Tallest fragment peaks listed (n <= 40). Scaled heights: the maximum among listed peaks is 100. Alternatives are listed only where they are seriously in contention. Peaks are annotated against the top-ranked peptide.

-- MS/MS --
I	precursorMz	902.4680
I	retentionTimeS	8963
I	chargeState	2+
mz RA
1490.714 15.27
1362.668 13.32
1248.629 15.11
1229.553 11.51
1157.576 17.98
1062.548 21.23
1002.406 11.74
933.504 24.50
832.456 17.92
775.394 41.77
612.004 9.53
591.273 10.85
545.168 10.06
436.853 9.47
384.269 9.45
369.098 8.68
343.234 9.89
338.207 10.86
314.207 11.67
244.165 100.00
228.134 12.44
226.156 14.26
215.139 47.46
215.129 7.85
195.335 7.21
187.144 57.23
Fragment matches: 244.165 -> y2 +PK | 343.234 -> y3 +V | 832.456 -> y8 | 933.504 -> y9 +T | 1062.548 -> y10 +E | 1248.629 -> y11 +W | 1362.668 -> y12 +N | 1490.714 -> y13 +Q | 215.139 -> b2 +TL | 314.207 -> b3 +V | 226.156 -> y2-H2O | 187.144 -> a2 | 228.134 -> int(VQ)
Best candidate: TLVQNWETGFGEVVPK [99%]
Mods: none | Elemental formula: C83H126N20O25 | Precursor error: +0.6 ppm | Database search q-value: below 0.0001 | Organism: Chlorobaculum tepidum

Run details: Sample source (organism): Chlorobaculum tepidum TLS. Sample details: material: whole cell lysate; time: 40 hours post incubation. The peptides come from proteins digested with trypsin. MS2 fragmentation method: HCD.